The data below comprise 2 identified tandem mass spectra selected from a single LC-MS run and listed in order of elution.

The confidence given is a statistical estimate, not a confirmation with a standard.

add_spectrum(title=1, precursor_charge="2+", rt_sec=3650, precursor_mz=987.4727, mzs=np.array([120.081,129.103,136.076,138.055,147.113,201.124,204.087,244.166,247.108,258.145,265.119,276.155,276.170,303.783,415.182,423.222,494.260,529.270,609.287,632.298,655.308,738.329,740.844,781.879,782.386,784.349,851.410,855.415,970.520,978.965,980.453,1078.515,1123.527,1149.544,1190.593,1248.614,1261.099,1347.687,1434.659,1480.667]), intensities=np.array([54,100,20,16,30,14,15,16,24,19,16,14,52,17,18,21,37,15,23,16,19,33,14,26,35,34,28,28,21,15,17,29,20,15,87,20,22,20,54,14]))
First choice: YTFKDEPLEIEDAFEK (prob. 99%)
Ions assigned: 129.103 is y1-H2O | 1190.593 is y10 | 1434.659 is y12 | 120.081 is immonium F | 276.170 is FK internal | 494.260 is y4 | 782.386 is y13++ iso1 | 784.349 is b6 | 738.329 is y6 | 147.113 is y1 | 851.410 is y7 | 855.415 is y14++ | 781.879 is y13++ | 247.108 is b2-H2O | 609.287 is y5 | 423.222 is y3 | 1123.527 is b9 | 136.076 is immonium Y | 655.308 is b5 | 258.145 is y2-H2O | 980.453 is y8 | 265.119 is b2 | 978.965 is prec-NH3++ | 1480.667 is b12 | 276.155 is y2 | 740.844 is b12++

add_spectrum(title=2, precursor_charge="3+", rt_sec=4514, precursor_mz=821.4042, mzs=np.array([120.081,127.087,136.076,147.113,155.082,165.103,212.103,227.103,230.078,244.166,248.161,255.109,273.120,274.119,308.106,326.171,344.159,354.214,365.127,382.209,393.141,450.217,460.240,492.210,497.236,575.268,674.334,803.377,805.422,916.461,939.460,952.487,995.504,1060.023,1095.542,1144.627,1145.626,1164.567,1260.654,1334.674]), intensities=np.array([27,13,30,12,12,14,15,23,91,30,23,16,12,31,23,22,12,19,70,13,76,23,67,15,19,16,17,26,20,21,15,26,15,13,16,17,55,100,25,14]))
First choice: DNYVPEVSALDTELIEVDPDTK (prob. 90%)
Ions assigned: 230.078 is b2 | 393.141 is b3 | 460.240 is y4 | 136.076 is immonium Y | 803.377 is y7 | 248.161 is y2 | 450.217 is y8-NH3++ | 326.171 is VPE internal | 916.461 is y8 | 674.334 is y6 | 575.268 is y5 | 492.210 is b4 | 147.113 is y1

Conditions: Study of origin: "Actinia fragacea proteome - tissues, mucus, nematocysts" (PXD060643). The biological source of the sample is Actinia fragacea. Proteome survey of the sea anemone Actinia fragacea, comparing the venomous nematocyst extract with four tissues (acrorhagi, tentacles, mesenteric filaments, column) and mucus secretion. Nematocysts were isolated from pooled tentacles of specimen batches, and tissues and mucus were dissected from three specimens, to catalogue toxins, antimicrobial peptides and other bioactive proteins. Conditions of this sample: extract: SDT buffer protein extract, trypsin digest. Proteolytic enzyme: trypsin. The instrument was Q Exactive HF, and the fragmentation method was HCD.